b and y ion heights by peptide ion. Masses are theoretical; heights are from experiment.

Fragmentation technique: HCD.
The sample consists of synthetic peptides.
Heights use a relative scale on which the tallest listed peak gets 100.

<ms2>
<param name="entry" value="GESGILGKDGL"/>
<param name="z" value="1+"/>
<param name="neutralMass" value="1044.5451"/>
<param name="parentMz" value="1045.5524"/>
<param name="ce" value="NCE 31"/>
<mz>187.071 274.103 331.125 432.245 444.209 489.267 557.293 602.351 614.314 715.435 742.409 772.456 857.436 859.488 914.458</mz>
<intensity>7 7 15 49 47 100 22 66 6 8 9 10 48 23 12</intensity>
<label>"b2" "b3" "b4" "y4" "b5" "y5" "b6" "y6" "b7" "y7" "b8" "y8" "b9" "y9" "b10"</label>
</ms2>

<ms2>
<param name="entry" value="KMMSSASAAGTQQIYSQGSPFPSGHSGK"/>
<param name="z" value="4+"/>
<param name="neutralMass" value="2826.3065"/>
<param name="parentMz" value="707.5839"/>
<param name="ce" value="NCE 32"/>
<mz>147.113 204.134 260.143 291.166 335.169 362.162 391.183 397.680 408.704 428.225 433.199 457.230 461.710 478.215 479.225 485.247 500.746 512.234 529.257 565.247 572.279 576.263 593.286 636.284 636.802 640.292 669.331 718.334 723.316 731.350 774.876 794.354 816.400 821.882 838.905 865.391 885.911 894.408 902.934 913.453 922.412 953.458 981.969 1000.485 1006.464 1017.487 1023.460 1057.506 1151.518 1185.565 1272.597 1392.661 1435.660 1548.744</mz>
<intensity>2 4 2 9 18 2 5 2 2 5 3 14 2 4 1 6 3 4 4 4 11 5 5 11 8 8 100 16 12 2 7 30 13 2 5 17 1 7 2 70 13 3 5 10 4 3 8 24 6 2 11 2 8 2</intensity>
<label>"y1" "y2" "b2" "y3" "y7++" "b7++" "b3" "b8++" "y8++" "y4" "b9++" "y9++" "b10++" "b4" "y14+++" "y5" "y10++" "b11++" "y11++" "b5" "y6" "b12++" "y12++" "b6" "y13++" "b13++" "y7" "y14++" "b7" "y22+++" "y15++" "b8" "y8" "b16++" "y16++" "b9" "b17++" "b27+++" "y17++" "y9" "b10" "y18++" "y19++" "y10" "b20++" "y20++" "b11" "y11" "b12" "y12" "y13" "b14" "y14" "y15"</label>
</ms2>

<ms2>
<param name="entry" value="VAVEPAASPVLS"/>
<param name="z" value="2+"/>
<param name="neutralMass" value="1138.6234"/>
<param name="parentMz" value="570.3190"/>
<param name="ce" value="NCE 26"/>
<mz>106.050 171.113 219.134 270.181 399.224 415.255 502.287 567.314 638.351 725.383 741.414 822.436 921.504 1034.588</mz>
<intensity>12 22 56 20 20 16 20 3 23 32 18 6 100 5</intensity>
<label>"y1" "b2" "y2" "b3" "b4" "y4" "y5" "b6" "b7" "b8" "y8" "b9" "b10" "b11"</label>
</ms2>

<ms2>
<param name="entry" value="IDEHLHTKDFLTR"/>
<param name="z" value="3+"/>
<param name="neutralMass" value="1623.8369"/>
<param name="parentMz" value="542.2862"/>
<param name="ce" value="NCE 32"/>
<mz>175.119 229.118 276.167 373.185 389.251 390.224 440.748 487.756 495.220 509.277 536.319 545.270 565.819 608.304 634.349 651.346 698.870 745.363 756.384 779.441 880.489 1017.548 1130.632</mz>
<intensity>18 16 6 4 7 4 9 4 15 15 27 3 17 8 30 37 27 5 100 13 22 28 5</intensity>
<label>"y1" "b2" "y2" "b6++" "y3" "y6++" "y7++" "b8++" "b4" "y8++" "y4" "b9++" "y9++" "b5" "y10++" "y5" "y11++" "b6" "y12++" "y6" "y7" "y8" "y9"</label>
</ms2>

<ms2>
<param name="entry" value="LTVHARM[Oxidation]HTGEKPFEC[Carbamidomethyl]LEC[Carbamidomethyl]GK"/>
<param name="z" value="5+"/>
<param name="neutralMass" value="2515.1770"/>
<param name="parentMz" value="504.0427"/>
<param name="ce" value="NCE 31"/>
<mz>147.113 204.134 215.139 364.165 383.665 417.208 493.208 532.277 570.247 584.295 606.292 625.309 634.294 637.638 675.333 689.313 698.815 727.326 735.000 766.322 777.850 895.365 1139.486</mz>
<intensity>44 46 47 100 7 14 95 13 37 23 63 27 21 56 20 52 23 41 69 43 21 18 25</intensity>
<label>"y1" "y2" "b2" "y3" "y6++" "b11+++" "y4" "b9++" "y9++" "b15+++" "y5" "b11++" "y10++" "b16+++" "b17+++" "y17+++" "y11++" "y12++" "y18+++" "y6" "y13++" "y7" "y9"</label>
</ms2>

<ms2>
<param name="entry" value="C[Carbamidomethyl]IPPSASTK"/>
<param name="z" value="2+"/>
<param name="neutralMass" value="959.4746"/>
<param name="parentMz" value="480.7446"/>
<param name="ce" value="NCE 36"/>
<mz>147.113 274.122 295.661 335.193 344.187 493.262 590.314 687.367</mz>
<intensity>14 6 5 6 29 8 51 100</intensity>
<label>"y1" "b2" "y6++" "y3" "y7++" "y5" "y6" "y7"</label>
</ms2>

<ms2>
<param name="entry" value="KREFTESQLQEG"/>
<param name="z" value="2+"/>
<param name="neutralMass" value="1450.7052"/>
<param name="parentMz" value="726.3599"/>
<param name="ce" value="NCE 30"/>
<mz>205.082 285.203 333.140 503.751 560.293 561.314 624.323 688.844 791.405 878.437 1006.495 1119.579 1247.638</mz>
<intensity>9 10 44 76 82 12 96 90 51 18 92 100 14</intensity>
<label>"y2" "b2" "y3" "b8++" "b9++" "b4" "b10++" "b11++" "b6" "b7" "b8" "b9" "b10"</label>
</ms2>

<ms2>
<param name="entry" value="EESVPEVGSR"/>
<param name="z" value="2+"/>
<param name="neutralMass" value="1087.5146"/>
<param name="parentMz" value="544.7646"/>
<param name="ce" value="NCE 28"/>
<mz>175.119 259.092 262.151 319.172 322.672 346.124 372.206 418.241 445.193 480.243 547.283 644.336 743.405 830.437 959.479</mz>
<intensity>1 7 1 5 20 7 1 4 2 1 2 100 3 13 1</intensity>
<label>"y1" "b2" "y2" "y3" "y6++" "b3" "y7++" "y4" "b4" "y9++" "y5" "y6" "y7" "y8" "y9"</label>
</ms2>

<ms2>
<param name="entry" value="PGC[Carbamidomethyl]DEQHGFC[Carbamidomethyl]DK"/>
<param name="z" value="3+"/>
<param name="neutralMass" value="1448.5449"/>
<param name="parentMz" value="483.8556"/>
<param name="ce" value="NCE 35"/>
<mz>147.113 155.081 262.140 315.112 382.163 412.653 422.170 430.139 446.193 510.714 559.182 568.227 569.239 626.260 648.243 652.227 676.753 687.240 763.319 891.378 1020.420 1135.447</mz>
<intensity>47 30 25 18 29 9 29 30 5 8 16 16 14 100 18 10 99 14 41 7 8 8</intensity>
<label>"y1" "b2" "y2" "b3" "y6++" "b7++" "y3" "b4" "y7++" "y8++" "b5" "y9++" "y4" "y5" "y10++" "b11++" "y11++" "b6" "y6" "y7" "y8" "y9"</label>
</ms2>

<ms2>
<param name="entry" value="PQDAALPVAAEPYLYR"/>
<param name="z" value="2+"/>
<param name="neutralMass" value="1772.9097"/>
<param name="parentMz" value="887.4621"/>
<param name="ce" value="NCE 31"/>
<mz>175.119 226.119 338.182 341.146 412.183 451.266 483.220 589.814 596.304 693.357 711.382 792.425 840.425 911.462 982.499 1081.568 1160.595 1178.620 1291.704 1362.742 1433.779 1548.806</mz>
<intensity>2 15 1 26 15 1 21 1 10 1 13 1 2 5 8 3 1 100 14 7 2 5</intensity>
<label>"y1" "b2" "y2" "b3" "b4" "y3" "b5" "y10++" "b6" "b7" "y5" "b8" "y6" "y7" "y8" "y9" "b12" "y10" "y11" "y12" "y13" "y14"</label>
</ms2>